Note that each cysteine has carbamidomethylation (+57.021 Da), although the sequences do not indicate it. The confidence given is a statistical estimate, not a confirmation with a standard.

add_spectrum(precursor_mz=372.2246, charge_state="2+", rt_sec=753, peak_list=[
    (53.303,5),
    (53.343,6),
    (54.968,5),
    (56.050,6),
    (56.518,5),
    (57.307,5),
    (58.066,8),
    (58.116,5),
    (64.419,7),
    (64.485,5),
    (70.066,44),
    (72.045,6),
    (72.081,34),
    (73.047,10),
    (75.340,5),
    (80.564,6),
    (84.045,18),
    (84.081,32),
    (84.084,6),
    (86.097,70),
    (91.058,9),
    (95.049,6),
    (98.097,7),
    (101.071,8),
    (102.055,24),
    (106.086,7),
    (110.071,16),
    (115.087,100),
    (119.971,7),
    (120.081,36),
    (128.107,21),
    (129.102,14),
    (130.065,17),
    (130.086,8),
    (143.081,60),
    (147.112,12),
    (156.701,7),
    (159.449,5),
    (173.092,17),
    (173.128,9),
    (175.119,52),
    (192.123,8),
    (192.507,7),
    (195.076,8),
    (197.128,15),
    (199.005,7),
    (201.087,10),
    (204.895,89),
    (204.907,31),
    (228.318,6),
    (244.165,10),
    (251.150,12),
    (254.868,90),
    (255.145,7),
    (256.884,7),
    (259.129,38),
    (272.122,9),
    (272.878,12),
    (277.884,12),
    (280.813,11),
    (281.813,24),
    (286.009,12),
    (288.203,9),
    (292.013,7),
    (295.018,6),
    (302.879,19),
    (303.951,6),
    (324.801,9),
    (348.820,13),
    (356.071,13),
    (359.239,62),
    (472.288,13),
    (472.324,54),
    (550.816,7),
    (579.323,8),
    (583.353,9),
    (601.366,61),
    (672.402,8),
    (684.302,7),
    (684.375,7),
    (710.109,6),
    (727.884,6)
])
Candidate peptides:
  AAEILAR: medium, 70%
Matched peaks:
imm E-H2O: 84.045
imm L/I: 86.097
imm E: 102.055
a2: 115.087
b2: 143.081
y1: 175.119
b3: 272.122
y3: 359.239
y4: 472.324
y5-H2O: 583.353
y5: 601.366
y6: 672.402

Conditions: Biological source: Mus musculus. The proteins had been digested by trypsin. Instrument: Q Exactive; fragmentation: HCD.